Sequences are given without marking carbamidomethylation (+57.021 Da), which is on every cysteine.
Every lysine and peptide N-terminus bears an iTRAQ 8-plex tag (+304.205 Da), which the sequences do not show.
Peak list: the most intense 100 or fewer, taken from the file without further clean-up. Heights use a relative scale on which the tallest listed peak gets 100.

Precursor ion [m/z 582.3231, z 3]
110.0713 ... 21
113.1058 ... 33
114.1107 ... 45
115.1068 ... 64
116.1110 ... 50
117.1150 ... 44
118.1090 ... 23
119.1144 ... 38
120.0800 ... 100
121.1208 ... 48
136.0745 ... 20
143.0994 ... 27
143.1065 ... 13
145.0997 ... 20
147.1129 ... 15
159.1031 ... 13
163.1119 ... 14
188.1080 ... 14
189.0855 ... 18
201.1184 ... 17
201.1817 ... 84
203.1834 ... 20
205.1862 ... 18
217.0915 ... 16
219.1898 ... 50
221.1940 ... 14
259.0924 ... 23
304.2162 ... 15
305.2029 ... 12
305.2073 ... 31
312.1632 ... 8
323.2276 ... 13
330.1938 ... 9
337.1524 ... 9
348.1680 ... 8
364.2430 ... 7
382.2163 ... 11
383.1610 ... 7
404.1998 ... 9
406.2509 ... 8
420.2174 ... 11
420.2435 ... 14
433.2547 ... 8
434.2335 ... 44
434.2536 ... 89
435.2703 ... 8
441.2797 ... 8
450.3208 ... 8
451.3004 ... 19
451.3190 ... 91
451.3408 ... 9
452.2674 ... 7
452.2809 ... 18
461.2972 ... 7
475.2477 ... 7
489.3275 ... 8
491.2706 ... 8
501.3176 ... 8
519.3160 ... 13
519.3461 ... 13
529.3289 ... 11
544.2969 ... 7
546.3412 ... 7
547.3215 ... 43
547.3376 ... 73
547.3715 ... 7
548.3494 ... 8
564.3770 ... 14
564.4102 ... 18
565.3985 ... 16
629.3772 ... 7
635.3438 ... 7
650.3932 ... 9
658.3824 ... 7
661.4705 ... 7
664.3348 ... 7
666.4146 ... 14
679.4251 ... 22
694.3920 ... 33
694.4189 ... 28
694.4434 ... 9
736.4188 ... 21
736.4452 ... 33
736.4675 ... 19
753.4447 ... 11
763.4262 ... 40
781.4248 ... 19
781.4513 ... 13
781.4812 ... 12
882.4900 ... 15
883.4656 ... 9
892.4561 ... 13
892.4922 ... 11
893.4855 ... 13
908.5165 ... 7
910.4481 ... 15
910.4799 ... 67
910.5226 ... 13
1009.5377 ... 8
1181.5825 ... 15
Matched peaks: 451.3190 y1, 434.2536 b1, 547.3376 b2, 910.4799 b5, 115.1068 reporter ion, 116.1110 reporter ion, 121.1208 reporter ion, 114.1107 reporter ion, 117.1150 reporter ion, 763.4262 b4-H2O, 119.1144 reporter ion, 736.4452 y4, 113.1058 reporter ion, 305.2073 tag ion, 694.4189 b3, 118.1090 reporter ion, 679.4251 y3, 564.4102 y2, 1181.5825 b8, 882.4900 a5, 666.4146 a3, 781.4513 b4, 519.3461 a2, 892.4561 b5-H2O, 753.4447 a4, 529.3289 b2-H2O, 406.2509 a1, 548.3494 b2 iso1, 1009.5377 b6, 547.3715 y2-NH3
Proposed sequence: ELFSEVGDLK
P(correct): 99%
PTMs: only the fixed ones; Precursor mass error: -22.5 ppm; Share of listed intensity explained: 46%; Bonds covered: 9 of 9; Order not fixed by the main ion series: none

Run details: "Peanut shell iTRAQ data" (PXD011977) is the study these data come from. Organism(s): Arachis hypogaea. Sample conditions: run type: fraction series; material: shell; extract: high-pH reversed-phase peptide fraction; itraq channels: mixed treatment conditions. Protease for the digest: trypsin. The spectra were recorded on TripleTOF 5600.